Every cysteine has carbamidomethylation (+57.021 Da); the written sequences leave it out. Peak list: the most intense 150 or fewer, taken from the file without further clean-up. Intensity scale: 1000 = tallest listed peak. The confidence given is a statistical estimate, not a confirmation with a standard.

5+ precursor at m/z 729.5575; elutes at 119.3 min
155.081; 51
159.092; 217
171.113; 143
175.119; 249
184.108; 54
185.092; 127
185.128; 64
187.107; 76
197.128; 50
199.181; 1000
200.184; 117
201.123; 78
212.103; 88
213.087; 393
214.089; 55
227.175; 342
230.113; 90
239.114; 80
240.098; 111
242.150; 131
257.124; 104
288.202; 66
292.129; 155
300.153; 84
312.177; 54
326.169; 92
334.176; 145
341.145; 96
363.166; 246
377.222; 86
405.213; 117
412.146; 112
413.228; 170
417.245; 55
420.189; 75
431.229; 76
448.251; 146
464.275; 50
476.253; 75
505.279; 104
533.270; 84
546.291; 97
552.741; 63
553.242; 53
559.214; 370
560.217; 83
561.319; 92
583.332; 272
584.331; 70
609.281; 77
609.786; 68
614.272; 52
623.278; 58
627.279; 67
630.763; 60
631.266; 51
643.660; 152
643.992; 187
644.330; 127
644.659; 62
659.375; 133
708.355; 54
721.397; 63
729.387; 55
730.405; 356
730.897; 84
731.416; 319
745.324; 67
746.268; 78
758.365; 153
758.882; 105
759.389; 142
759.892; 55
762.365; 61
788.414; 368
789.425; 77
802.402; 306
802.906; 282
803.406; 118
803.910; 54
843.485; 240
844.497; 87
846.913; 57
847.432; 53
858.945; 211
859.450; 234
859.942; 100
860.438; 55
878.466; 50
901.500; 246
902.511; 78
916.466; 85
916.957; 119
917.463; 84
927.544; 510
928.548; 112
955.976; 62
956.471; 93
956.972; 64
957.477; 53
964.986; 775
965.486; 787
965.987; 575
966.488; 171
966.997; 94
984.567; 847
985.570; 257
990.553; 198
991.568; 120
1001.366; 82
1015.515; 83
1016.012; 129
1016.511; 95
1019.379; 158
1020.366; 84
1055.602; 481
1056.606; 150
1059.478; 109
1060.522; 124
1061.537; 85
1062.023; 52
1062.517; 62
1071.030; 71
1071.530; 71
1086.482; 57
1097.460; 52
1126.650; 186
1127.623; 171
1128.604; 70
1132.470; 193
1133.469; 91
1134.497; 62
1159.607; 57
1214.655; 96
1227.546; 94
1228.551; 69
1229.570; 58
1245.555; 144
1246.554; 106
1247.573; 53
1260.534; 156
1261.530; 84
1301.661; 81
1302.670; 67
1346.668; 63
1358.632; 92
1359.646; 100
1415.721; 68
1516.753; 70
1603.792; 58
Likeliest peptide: LIYSDDHGASWLQQTPDISTNSSHFLFGITHR - 0.99
Matched intensity: 45%
Bond coverage: 20 of 31
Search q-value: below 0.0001
Protein: BNR/Asp-box repeat domain protein (SPO2210, Q5LRB9)
Observed mass: 3642.751 Da
Stretches of unproven order: Y3-S10, L26-F27, G28-I29
Interpreted peaks:
imm. W	159.09
y1	175.12
a2	199.18
a2 iso1	200.18
b2	227.18
y2	312.18
int PDI	326.17
y3	413.23
y5	583.33
y5 iso1	584.33
b11-H2O^2+	614.27
b11^2+	623.28
y17^3+	643.66
y17^3+ iso1	643.99
y17^3+ iso2	644.33
y17^3+ iso3	644.66
y12^2+	708.36
y13^2+	758.88
y13^2+ iso1	759.39
y13^2+ iso2	759.89
y14^2+	802.40
y14^2+ iso1	802.91
y14^2+ iso2	803.41
y14^2+ iso3	803.91
y7	843.49
y15^2+	858.95
y15^2+ iso1	859.45
y16^2+	916.47
y17-H2O^2+	955.98
y17-NH3^2+	956.47
y17-NH3^2+ iso1	956.97
y17-NH3^2+ iso2	957.48
y17^2+	964.99
y17^2+ iso1	965.49
y17^2+ iso2	965.99
y17^2+ iso3	966.49
y8	990.55
y18^2+	1015.52
y18^2+ iso1	1016.01
y18^2+ iso2	1016.51
b10	1059.48
y19-NH3^2+	1071.03
y19-NH3^2+ iso1	1071.53
y9	1127.62
y10	1214.66
b11-H2O	1227.55
b11-H2O iso1	1228.55
b11	1245.56
b11 iso1	1246.55
y11	1301.66
y11 iso1	1302.67
b12	1358.63
b12 iso1	1359.65
y12	1415.72
y13	1516.75
y14	1603.79

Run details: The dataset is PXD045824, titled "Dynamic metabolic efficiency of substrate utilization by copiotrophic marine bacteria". Species listed for the study: Alteromonas macleodii and Ruegeria pomeroyi DSS-3. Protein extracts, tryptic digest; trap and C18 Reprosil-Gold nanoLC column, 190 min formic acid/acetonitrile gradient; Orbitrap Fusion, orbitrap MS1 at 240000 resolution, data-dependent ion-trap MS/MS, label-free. The sample: strain: DSS-3; material: cells; medium: acetate. Proteins were digested with trypsin. The peptides were measured on Orbitrap Fusion.